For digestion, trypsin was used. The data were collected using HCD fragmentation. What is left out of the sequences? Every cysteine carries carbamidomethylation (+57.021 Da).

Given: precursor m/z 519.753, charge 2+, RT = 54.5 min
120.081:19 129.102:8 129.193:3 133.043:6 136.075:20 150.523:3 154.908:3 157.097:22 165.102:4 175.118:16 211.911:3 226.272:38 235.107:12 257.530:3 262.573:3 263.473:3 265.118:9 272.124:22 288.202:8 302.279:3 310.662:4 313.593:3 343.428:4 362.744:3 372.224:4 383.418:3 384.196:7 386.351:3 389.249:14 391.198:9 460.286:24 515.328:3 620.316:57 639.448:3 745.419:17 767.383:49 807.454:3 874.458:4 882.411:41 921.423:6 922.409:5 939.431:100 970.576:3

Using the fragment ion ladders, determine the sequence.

With m/z 519.753 and charge 2+, the precursor has a neutral mass of 1037.491 Da.

Series: y; read from: C-terminus; start: water plus a proton (19.018):
y1 175.118: +156.100 = R
y2 288.202: +113.084 = L/I
y3 389.249: +101.047 = T
y4 460.286: +71.037 = A
y5 620.316: +160.030 = C(+57.02)
y6 767.383: +147.067 = F
y7 882.411: +115.028 = D
y8 939.431: +57.020 = G
From the end of the y ladder to the whole peptide (MH+): 99.07 = V

In the b series, reading runs from the N-terminus and begins at a proton (1.007):
b? 157.097: +156.090 = a mass that would fit R, or G + V
b? 272.124: +115.027 = D

Matched peptide: VGDFCATIR. Calculated mass: 1037.496 Da. The ladders do not distinguish L from I.

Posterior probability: 0.99
Peaks accounted for:
939.43,y8
620.32,y5
767.38,y6
882.41,y7
460.29,y4
272.12,b3
157.10,b2
120.08,Imm-F
175.12,y1
389.25,y3
288.20,y2
129.10,a2
384.20,y6^2+
133.04,Imm-C(cam)
921.42,y8-H2O
922.41,y8-NH3
372.22,y3-NH3
310.66,y5^2+